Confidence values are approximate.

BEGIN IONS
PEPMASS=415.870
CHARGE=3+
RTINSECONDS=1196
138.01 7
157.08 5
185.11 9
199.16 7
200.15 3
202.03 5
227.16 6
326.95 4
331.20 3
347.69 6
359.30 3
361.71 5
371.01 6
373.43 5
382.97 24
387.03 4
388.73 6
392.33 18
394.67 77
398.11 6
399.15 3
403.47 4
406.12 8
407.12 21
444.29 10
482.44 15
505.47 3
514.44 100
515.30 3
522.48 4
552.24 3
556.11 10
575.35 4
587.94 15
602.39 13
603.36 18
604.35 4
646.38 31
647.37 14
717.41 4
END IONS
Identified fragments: 331.20 is y(3) | 444.29 is y(4) | 347.69 is y(6)++ | 514.44 is y(9)++ | 587.94 is y(10)++ | 392.33 is y(10)+++ | 552.24 is b(5) | 227.16 is y(2)-NH3
Sequence: AM(+15.99)GM(+15.99)ELHISPK
Confidence: 98%
PTMs: oxidation on M2 and oxidation on M4; Molecular formula: C52H88N14O17S2; Intensity explained: 32%; Cleavages seen: 5 of 10; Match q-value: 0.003; Neutral mass: 1244.588 Da

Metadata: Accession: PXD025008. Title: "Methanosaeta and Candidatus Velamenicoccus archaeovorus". Conditions of this sample: run type: fraction series; organism: Methanosaeta and Candidatus Velamenicoccus archaeovorus (enrichment culture); material: cells; medium: methanogenic medium with limonene as carbon source; fraction: gel slice 10. The protein sample was treated with trypsin for digestion. The spectra come from LTQ Orbitrap Velos, and fragmentation was by CID. Fragment tolerance: 0.5 m/z.